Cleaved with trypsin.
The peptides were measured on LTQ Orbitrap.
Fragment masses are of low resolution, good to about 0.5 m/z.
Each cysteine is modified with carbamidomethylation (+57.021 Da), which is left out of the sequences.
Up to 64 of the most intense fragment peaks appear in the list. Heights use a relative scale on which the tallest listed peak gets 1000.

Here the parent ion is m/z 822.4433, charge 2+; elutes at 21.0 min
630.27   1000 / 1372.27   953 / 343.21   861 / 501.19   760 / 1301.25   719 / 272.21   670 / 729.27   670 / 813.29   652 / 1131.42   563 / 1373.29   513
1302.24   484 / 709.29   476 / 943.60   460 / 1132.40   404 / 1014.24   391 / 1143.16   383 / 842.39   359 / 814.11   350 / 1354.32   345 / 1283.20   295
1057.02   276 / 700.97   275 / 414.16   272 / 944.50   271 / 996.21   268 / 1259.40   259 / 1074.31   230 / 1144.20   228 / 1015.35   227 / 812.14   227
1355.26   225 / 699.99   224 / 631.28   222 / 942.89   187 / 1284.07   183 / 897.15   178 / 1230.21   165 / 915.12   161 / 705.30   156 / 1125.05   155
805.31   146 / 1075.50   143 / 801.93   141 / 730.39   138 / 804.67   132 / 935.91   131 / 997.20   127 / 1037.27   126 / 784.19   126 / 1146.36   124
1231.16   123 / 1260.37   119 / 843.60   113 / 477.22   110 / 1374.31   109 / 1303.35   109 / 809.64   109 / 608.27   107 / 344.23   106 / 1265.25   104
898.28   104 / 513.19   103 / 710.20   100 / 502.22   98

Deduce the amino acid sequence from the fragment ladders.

The precursor, m/z 822.4433 with charge state 2+, has neutral mass 1642.872 Da.

y series read C-terminus first; origin at water plus a proton (19.018):
y2 272.21: +253.19 = a gap that may be P + R (this step gives no order)
y3 343.21: +71.00 = A
y4 414.16: +70.95 = A
y5 501.19: +87.03 = S
y6 630.27: +129.08 = E
y7 729.27: +99.00 = V
y8 842.39: +113.12 = L/I
y9 943.60: +101.21 = T
y10 1074.31: +130.71 = M
y11 1131.42: +57.11 = G
y12 1259.40: +127.98 = K/Q
What remains between the final y ion and the whole peptide (MH+)? 384.48 = an unresolved gap

The b ions, taken from the N-terminus, build up from a proton (1.007):
b? 513.19: +512.18 = an unresolved gap
b? 1014.24: +501.05 = an unresolved gap

The steps fix [384.48 Da](K/Q)GMTLVESAA[253.19 Da], where a mass stands for residues that they leave open. Mass does not tell L from I, so L stands for either.

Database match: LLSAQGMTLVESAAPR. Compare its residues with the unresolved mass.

384.48 Da is LLSA, whose residues add up to 384.237.
253.19 Da is PR, whose residues add up to 253.154.
Whole peptide: calculated 1642.871 Da, measured 1642.872.

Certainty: very strong, 99%
Assigned peaks: 272.21 y2, 343.21 y3, 414.16 y4, 501.19 y5, 630.27 y6, 729.27 y7, 842.39 y8, 943.60 y9, 1074.31 y10, 1131.42 y11, 1259.40 y12, 709.29 y14(2+), 513.19 b5, 1014.24 b10, 784.19 b8-18, 813.29 prec-18(2+), 502.22 y5 isotope, 631.28 y6 isotope, 730.39 y7 isotope, 944.50 y9 isotope, 1015.35 b10 isotope, 1075.50 y10 isotope, 1132.40 y11 isotope, 1260.37 y12 isotope